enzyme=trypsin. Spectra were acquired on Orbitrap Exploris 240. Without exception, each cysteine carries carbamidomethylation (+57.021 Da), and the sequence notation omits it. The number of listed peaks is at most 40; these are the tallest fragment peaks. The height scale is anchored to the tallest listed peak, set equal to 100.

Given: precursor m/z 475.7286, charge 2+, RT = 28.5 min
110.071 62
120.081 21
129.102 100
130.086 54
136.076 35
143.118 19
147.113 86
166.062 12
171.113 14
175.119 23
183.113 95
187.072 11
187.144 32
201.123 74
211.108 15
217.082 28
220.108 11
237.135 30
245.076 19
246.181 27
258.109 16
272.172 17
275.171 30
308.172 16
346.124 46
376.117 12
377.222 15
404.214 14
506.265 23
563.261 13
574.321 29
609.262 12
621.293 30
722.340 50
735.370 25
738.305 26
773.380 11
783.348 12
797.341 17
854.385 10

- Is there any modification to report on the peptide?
  None.

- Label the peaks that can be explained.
  y1-H2O (129.102) | y1-NH3 (130.086) | y1 (147.113) | a2 (201.123) | b2-H2O (211.108) | y2 (246.181) | int(TDE) (346.124) | int(DEM) (376.117) | y3 (377.222) | y4 (506.265) | y5 (621.293) | y6 (722.340)

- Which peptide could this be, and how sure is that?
  EVTDEMVK
Assignment confidence: confident, 99%

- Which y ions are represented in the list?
  y1, y2, y3, y4, y5 and y6.

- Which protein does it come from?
  Tryptophan--tRNA ligase, cytoplasmic (WARS1, P23612), residues 455 to 462.

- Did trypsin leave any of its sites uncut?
  Missed sites: 0.

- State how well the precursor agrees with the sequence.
  Taking 475.7286 as the calculated m/z, the error equals 0.0 ppm.